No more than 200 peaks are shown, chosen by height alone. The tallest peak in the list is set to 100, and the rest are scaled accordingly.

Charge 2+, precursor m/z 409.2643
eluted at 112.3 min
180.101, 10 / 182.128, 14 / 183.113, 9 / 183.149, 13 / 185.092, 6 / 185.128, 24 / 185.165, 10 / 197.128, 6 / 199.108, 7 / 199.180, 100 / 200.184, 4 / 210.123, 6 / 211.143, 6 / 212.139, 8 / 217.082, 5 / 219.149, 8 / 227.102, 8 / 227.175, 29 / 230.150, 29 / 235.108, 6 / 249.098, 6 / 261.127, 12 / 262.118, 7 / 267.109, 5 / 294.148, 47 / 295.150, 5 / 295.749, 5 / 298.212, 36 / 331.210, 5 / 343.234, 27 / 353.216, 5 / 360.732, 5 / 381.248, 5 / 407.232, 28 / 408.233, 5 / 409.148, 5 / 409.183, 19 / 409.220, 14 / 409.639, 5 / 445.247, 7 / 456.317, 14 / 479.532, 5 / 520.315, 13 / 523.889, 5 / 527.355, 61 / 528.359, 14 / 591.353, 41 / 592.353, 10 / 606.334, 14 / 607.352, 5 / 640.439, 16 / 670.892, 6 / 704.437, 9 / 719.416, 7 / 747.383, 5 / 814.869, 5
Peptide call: LLALLM[Oxidation]K (0.99)
Calculated mass: 816.5143 Da | Backbone bonds with an ion: 5 of 6 | From protein: DNA-binding response regulator (CT0656, Q8KEN1) | Position in protein: 165-171 | Residues whose order the peaks leave open: M6-K7
Explained peaks: 185.128 (int LA) | 199.180 (a2) | 200.184 (a2 iso1) | 227.175 (b2) | 230.150 (y2-CH4SO) | 261.127 (int LM[Oxidation]) | 294.148 (y2) | 295.150 (y2 iso1) | 298.212 (b3) | 343.234 (y3-CH4SO) | 407.232 (y3) | 408.233 (y3 iso1) | 445.247 (int ALLM[Oxidation]) | 456.317 (y4-CH4SO) | 520.315 (y4) | 527.355 (y5-CH4SO) | 528.359 (y5-CH4SO iso1) | 591.353 (y5) | 592.353 (y5 iso1) | 640.439 (y6-CH4SO) | 704.437 (y6)

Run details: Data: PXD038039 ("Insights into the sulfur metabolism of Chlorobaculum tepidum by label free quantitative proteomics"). Source organism: Chlorobaculum tepidum TLS. Conditions of this sample: material: whole cell lysate; time: 20 hours post incubation. Digestion: trypsin. Fragment ions were generated by HCD.